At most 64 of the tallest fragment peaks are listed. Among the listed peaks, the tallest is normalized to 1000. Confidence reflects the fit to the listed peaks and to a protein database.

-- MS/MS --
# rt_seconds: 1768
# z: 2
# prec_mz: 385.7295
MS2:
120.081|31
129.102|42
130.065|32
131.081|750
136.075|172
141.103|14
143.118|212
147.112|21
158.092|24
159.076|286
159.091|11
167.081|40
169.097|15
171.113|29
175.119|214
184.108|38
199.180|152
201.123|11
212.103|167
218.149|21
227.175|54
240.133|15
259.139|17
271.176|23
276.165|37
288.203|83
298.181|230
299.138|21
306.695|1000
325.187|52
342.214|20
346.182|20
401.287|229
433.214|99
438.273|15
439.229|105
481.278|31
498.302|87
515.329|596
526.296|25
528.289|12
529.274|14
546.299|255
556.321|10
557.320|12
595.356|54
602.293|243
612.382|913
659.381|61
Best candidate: SAPNLLR (high, 99%)
Modifications: none
Theoretical neutral mass: 769.4446 Da
Precursor error: -0.2 ppm
Share of listed intensity explained: 76%
Cleavages seen: 6 of 6
Neutral mass: 769.444 Da
Order taken from the database: none
Annotation: 306.695: y5^2, 612.382: y5, 131.081: a2, 515.329: y4, 159.076: b2, 298.181: y5-17^2, 401.287: y3, 175.119: y1, 212.103: int PN, 199.180: int LL-28, 498.302: y4-17, 288.203: y2, 227.175: int LL, 595.356: y5-17, 325.187: int PNL, 184.108: int PN-28, 158.092: y1-17, 271.176: y2-17, 342.214: y6^2, 169.097: int AP, 438.273: int PNLL, 141.103: int AP-28

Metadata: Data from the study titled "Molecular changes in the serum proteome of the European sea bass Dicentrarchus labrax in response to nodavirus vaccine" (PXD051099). Sample origin: Dicentrarchus labrax. Digestion was done with trypsin. Data acquired on Orbitrap Exploris 480.